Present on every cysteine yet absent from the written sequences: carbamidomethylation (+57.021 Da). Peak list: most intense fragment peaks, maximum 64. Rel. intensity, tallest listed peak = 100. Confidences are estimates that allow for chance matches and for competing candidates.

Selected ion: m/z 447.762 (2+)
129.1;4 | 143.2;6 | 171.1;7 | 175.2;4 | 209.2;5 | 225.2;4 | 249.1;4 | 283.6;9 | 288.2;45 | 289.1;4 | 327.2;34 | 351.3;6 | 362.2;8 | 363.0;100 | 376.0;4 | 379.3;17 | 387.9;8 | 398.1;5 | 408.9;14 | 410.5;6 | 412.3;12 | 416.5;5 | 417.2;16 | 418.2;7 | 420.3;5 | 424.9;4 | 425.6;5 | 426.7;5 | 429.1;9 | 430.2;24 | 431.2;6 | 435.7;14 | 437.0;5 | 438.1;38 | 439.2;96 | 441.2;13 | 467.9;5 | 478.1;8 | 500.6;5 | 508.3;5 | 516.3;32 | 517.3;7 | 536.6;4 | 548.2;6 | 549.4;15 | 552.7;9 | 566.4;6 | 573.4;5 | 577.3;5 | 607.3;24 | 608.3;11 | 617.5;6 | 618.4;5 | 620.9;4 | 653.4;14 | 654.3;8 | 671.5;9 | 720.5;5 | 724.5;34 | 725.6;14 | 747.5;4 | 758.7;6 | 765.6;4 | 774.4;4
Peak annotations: no ion series assigned
Top hit: unassigned

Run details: Species of origin: Mus musculus. The sample: strain: 4T1; material: extracellular vesicles; treatment: paclitaxel; time: 72 h; medium: EV-depleted medium with 5% FBS. Note that the instrument was LTQ Orbitrap Elite. MS2 resolution: low (0.5 m/z tolerance).